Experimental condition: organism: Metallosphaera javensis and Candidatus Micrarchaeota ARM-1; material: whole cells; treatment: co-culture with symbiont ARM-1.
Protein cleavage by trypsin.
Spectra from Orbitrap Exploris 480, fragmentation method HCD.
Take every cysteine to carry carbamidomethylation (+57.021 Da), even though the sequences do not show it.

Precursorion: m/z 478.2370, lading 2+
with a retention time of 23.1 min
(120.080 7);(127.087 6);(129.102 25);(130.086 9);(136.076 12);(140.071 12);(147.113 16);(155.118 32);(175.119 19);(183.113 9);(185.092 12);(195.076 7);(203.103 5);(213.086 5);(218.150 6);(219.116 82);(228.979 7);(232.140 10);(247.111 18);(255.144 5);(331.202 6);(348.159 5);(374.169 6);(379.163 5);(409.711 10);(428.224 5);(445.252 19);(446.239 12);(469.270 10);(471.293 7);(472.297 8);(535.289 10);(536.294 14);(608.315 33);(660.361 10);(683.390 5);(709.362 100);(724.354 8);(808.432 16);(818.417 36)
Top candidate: M(ox)VTYNVGR
ID confidence: almost certain
Alternative assignments: none
Modifications: oxidation on M1
Formula: C40H66N12O13S
Calculated mass: 954.4593 Da
Mass error: +0.2 ppm
Intensity explained: 55%
Observed mass: 954.459 Da
Order not shown by the fragments: N5-V6
Annotation:
(120.080 7) "unassigned";(127.087 6) "unassigned";(129.102 25) "unassigned";(130.086 9) "unassigned";(136.076 12) "Imm-Y";(140.071 12) "unassigned";(147.113 16) "unassigned";(155.118 32) "unassigned";(175.119 19) "y1";(183.113 9) "b2-64";(185.092 12) "unassigned";(195.076 7) "unassigned";(203.103 5) "unassigned";(213.086 5) "unassigned";(218.150 6) "unassigned";(219.116 82) "a2";(228.979 7) "unassigned";(232.140 10) "y2";(247.111 18) "b2";(255.144 5) "unassigned";(331.202 6) "unassigned";(348.159 5) "b3";(374.169 6) "unassigned";(379.163 5) "TYN internal";(409.711 10) "unassigned";(428.224 5) "y4-17";(445.252 19) "y4";(446.239 12) "prec-64(2+)";(469.270 10) "unassigned";(471.293 7) "unassigned";(472.297 8) "unassigned";(535.289 10) "unassigned";(536.294 14) "unassigned";(608.315 33) "y5";(660.361 10) "unassigned";(683.390 5) "unassigned";(709.362 100) "y6";(724.354 8) "unassigned";(808.432 16) "y7";(818.417 36) "unassigned"